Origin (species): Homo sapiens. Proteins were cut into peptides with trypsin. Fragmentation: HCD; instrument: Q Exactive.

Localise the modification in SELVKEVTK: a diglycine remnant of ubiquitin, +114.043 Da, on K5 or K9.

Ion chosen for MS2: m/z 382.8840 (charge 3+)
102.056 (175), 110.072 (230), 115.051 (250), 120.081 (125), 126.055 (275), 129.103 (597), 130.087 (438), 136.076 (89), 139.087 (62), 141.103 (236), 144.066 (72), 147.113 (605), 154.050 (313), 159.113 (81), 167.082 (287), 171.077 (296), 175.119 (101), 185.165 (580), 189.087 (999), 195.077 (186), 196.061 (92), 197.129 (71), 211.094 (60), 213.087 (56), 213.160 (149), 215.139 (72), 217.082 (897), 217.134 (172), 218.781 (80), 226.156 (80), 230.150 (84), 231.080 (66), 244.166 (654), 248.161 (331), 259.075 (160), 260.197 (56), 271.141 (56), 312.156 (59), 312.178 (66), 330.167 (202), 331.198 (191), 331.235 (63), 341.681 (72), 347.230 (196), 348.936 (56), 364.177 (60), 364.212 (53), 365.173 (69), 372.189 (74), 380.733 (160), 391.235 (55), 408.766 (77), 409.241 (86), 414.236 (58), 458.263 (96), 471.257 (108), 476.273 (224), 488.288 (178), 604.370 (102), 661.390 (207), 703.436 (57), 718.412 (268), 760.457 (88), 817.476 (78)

Modification site K5, peptide SELVK(gg)EVTK. On the basis of y1 at 147.113, y2 at 248.161 and y4 at 476.273, the site that fits is K5, not K9.

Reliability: 99%
What each peak is: 189.087 [a2], 217.082 [b2], 147.113 [y1], 129.103 [y1-H2O], 130.087 [y1-NH3], 248.161 [y2], 718.412 [y5], 476.273 [y4], 330.167 [b3], 347.230 [y3], 102.056 [imm E], 471.257 [VK(gg)E internal], 458.263 [y4-H2O], 409.241 [y6^2], 230.150 [y2-H2O], 817.476 [y6], 312.156 [b3-H2O]